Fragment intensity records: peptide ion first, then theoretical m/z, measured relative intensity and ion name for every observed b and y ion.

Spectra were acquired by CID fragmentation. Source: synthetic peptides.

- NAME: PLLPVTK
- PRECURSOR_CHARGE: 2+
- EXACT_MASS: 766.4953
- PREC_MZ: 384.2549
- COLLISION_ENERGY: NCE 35
mz int annotation
147.11 3 y1
211.14 39 b2
248.16 5 y2
324.23 16 b3
444.28 37 y4
520.35 4 b5
557.37 100 y5
621.40 5 b6
670.45 23 y6

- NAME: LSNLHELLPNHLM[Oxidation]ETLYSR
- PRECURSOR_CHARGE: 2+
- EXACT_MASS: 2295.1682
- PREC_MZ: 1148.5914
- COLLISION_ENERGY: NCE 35
mz int annotation
425.21 2 y3
538.30 3 y4
565.31 6 b5
566.31 2 b10^2+
639.35 6 y5
640.31 2 y10^2+
694.35 18 b6
768.39 3 y6
807.44 33 b7
866.44 2 y14^2+
915.42 4 y7
920.52 59 b8
934.97 10 y15^2+
936.49 1 b16^2+
991.51 4 y16^2+
1017.57 2 b9
1028.51 5 y8
1048.53 4 y17^2+
1092.05 3 y18^2+
1131.62 10 b10
1165.57 3 y9
1268.67 4 b11
1279.61 2 y10
1376.66 100 y11
1381.76 5 b12
1489.75 19 y12
1528.79 1 b13
1602.83 11 y13
1657.84 3 b14
1731.87 7 y14
1868.93 2 y15
1871.97 1 b16

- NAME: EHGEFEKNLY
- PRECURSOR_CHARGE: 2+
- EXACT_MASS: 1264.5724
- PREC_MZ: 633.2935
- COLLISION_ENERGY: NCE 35
mz int annotation
182.08 4 y1
267.11 22 b2
295.17 14 y2
324.13 3 b3
407.21 4 y6^2+
409.21 4 y3
429.19 4 b7^2+
453.17 9 b4
486.21 12 b8^2+
537.30 23 y4
542.76 100 b9^2+
568.77 10 y9^2+
600.24 7 b5
666.35 14 y5
729.28 22 b6
813.41 22 y6
857.38 12 b7
942.46 4 y7
971.42 4 b8
999.48 49 y8
1084.51 6 b9

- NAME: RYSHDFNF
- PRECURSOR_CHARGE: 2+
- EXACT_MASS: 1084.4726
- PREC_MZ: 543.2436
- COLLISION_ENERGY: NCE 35
mz int annotation
166.09 2 y1
280.13 12 y2
320.17 2 b2
330.15 13 b5^2+
403.68 21 b6^2+
407.20 3 b3
427.20 4 y3
460.70 100 b7^2+
465.19 2 y7^2+
659.29 20 b5
679.28 1 y5
766.32 1 y6
806.36 28 b6
920.40 3 b7

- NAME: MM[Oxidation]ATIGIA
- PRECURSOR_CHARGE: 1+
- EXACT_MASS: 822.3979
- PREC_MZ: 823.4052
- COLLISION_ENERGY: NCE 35
mz int annotation
279.08 8 b2
350.12 8 b3
451.17 17 b4
474.29 8 y5
545.33 8 y6
564.25 39 b5
621.27 33 b6
692.36 14 y7
734.36 100 b7

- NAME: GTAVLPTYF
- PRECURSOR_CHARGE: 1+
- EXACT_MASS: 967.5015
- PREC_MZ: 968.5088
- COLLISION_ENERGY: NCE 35
mz int annotation
329.15 6 y2
442.27 5 b5
527.25 100 y4
539.32 1 b6
640.33 24 y5
739.40 3 y6
803.43 68 b8
810.44 2 y7

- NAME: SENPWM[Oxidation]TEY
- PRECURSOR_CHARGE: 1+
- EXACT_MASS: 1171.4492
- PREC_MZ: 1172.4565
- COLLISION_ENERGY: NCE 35
mz int annotation
559.21 6 y4
614.26 4 b5
745.29 6 y5
761.29 38 b6
842.34 93 y6
862.34 33 b7
956.38 52 y7
991.38 100 b8